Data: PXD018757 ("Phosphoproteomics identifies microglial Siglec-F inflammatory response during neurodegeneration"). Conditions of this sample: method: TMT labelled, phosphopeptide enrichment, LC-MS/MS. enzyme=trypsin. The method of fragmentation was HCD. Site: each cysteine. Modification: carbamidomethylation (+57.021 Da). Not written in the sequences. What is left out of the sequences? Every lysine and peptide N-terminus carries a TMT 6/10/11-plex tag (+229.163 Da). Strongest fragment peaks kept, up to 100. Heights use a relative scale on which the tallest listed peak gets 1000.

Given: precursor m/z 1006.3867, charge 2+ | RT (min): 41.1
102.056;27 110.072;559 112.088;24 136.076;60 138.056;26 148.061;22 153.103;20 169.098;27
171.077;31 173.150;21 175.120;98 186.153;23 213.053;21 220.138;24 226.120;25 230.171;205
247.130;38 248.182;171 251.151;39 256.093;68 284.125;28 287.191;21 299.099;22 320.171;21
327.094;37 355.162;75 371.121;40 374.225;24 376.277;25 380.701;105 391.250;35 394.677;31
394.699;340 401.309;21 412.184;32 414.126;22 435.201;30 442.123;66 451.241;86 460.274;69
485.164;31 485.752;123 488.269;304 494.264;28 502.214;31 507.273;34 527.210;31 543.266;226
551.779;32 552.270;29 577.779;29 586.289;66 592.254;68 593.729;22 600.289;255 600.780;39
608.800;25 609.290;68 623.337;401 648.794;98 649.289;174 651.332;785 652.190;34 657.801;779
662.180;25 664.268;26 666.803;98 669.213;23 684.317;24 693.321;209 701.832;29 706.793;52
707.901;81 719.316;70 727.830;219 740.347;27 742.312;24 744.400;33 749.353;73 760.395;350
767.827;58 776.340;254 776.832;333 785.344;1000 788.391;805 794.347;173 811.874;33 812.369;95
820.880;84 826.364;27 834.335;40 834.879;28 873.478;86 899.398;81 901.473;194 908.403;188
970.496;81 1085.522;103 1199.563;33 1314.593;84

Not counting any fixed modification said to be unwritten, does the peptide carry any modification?
Affirmative: phosphorylation on S7 and phosphorylation on S12.

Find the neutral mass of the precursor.
M = (m/z − 1.00728) × 2 = 2010.759 Da.

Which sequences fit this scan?
GSNYHLS[Phospho]DNDAS[Phospho]DVE - 99%

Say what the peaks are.
Imm-E: 102.056
Imm-H: 110.072
Imm-Y: 136.076
y1: 148.061
tag ion: 230.171
y2: 247.130
internal HL: 251.151
b1: 287.191
b2: 374.225
a3: 460.274
b7-H3PO4++: 485.752
b3: 488.269
y5-H3PO4: 502.214
b8-H3PO4++: 543.266
b8++: 592.254
b9-H3PO4++: 600.289
a4: 623.337
b4: 651.332
b10-H3PO4++: 657.801
b11-H3PO4++: 693.321
b10++: 706.793
b11++: 742.312
a5: 760.395
b12-H3PO4++: 776.832
b5: 788.391
b13-H3PO4++: 834.335
a6: 873.478
b6: 901.473
b7-H3PO4: 970.496
b8-H3PO4: 1085.522
b9-H3PO4: 1199.563
b10-H3PO4: 1314.593

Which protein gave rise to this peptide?
Proton myo-inositol cotransporter (Slc2a13, Q3UHK1), residues 623 to 637.

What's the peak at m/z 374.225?
For m/z 374.225, the assignment is b2: the first 2 residues (GS), charge 1+.